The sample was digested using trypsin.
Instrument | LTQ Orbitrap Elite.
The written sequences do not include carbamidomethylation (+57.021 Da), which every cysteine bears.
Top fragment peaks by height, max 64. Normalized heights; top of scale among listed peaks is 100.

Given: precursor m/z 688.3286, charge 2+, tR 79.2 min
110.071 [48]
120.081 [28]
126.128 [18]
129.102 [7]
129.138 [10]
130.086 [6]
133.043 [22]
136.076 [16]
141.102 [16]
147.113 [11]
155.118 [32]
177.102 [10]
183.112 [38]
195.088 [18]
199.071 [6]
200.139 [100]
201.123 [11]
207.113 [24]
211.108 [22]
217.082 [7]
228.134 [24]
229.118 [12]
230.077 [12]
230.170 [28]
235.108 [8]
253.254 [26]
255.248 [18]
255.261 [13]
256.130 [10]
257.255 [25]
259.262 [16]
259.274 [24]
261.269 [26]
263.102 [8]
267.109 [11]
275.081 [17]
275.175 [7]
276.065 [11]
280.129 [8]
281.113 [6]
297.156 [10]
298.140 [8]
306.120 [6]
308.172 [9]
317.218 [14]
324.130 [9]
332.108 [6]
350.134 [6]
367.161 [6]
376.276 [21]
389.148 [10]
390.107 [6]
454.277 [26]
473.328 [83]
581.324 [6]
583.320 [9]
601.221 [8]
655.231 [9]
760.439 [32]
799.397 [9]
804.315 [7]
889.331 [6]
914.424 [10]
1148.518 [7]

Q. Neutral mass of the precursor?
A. 1374.643 Da [(m/z − 1.00728) × 2].

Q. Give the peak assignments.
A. 147.113 is y1 +K, 317.218 is y3 +GL, 454.277 is y4 +H, 583.320 is y5 +E, 799.397 is y7 +TD, 914.424 is y8 +D, 1148.518 is y10 +SF, 228.134 is b2 +NL, 129.102 is y1-H2O, 130.086 is y1-NH3, 211.108 is b2-NH3, 297.156 is b3-H2O, 298.140 is b3-NH3, 200.139 is a2, 306.120 is internal-EHG-H2O, 308.172 is internal-HGL, 324.130 is internal-EHG, 332.108 is internal-DTD, 350.134 is internal-SFD, 110.071 is Imm-H, 120.081 is Imm-F

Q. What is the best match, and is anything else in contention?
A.
#1 NLSFDTDEHGLK [99%]

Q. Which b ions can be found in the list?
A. b2.

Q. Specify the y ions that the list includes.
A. y1, y3, y4, y5, y7, y8 and y10.

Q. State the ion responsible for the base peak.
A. m/z 200.139 is identified as a2, representing the first 2 residues (NL), charge 1+, minus CO.

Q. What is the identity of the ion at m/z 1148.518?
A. Assignment for m/z 1148.518: y10, i.e. the last 10 residues (SFDTDEHGLK), charge 1+.